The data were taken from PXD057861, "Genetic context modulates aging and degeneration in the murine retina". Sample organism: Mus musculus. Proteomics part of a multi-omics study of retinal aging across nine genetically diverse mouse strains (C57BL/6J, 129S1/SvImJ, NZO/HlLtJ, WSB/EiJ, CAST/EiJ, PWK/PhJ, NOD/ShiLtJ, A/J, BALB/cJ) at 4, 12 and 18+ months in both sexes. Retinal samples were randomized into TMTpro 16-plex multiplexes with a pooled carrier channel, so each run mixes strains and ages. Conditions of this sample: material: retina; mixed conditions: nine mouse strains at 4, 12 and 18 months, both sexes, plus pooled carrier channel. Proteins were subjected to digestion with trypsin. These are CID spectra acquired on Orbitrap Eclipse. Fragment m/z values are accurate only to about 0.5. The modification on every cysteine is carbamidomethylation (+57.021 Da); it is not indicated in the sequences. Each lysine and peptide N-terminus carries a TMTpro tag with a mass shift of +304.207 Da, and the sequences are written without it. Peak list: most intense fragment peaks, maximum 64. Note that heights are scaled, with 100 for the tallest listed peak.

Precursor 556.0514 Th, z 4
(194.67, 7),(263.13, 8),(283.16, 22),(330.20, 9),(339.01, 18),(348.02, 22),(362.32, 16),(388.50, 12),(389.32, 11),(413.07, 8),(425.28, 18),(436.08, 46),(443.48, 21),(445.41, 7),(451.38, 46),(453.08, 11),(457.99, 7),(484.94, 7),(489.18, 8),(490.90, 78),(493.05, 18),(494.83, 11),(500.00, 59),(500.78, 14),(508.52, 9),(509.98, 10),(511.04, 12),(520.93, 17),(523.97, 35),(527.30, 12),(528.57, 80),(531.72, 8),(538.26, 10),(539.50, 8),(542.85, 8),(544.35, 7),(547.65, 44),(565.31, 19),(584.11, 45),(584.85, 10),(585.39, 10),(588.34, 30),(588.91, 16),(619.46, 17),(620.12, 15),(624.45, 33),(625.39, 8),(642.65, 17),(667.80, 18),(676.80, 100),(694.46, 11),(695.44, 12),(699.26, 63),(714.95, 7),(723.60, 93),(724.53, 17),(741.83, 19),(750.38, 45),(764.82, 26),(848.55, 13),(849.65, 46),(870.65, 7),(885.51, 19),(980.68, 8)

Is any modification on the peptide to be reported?
None to report.

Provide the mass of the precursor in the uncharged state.
2220.176 Da, obtained as 4 × (m/z − 1.00728).

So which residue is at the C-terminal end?
K, lysine.

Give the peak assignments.
m/z 451.38: y1 +K
m/z 565.31: y2 +N
m/z 694.46: y3 +E
m/z 348.02: y3^2+
m/z 584.11: y7^2+
m/z 619.46: y8^2+ +A
m/z 676.80: y9^2+ +N
m/z 750.38: y10^2+ +F
m/z 362.32: b1 +G
m/z 624.45: b3 +FD
m/z 723.60: b4 +V
m/z 870.65: b5 +F
m/z 528.57: b7^2+ +NA
m/z 584.85: b8^2+ +L
m/z 642.65: b9^2+ +D
m/z 699.26: b10^2+ +L
m/z 764.82: b11^2+ +M
m/z 625.39: b3 13C
m/z 724.53: b4 13C

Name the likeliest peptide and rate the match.
GFDVFNALDLMENK (99%)

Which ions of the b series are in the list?
b1, b3, b4, b5, b7, b8, b9, b10 and b11.

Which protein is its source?
Glycylpeptide N-tetradecanoyltransferase 1 (Nmt1, O70310), residues 446 to 459 (other genes whose proteins hold it: 1).

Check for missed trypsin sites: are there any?
Count: 0.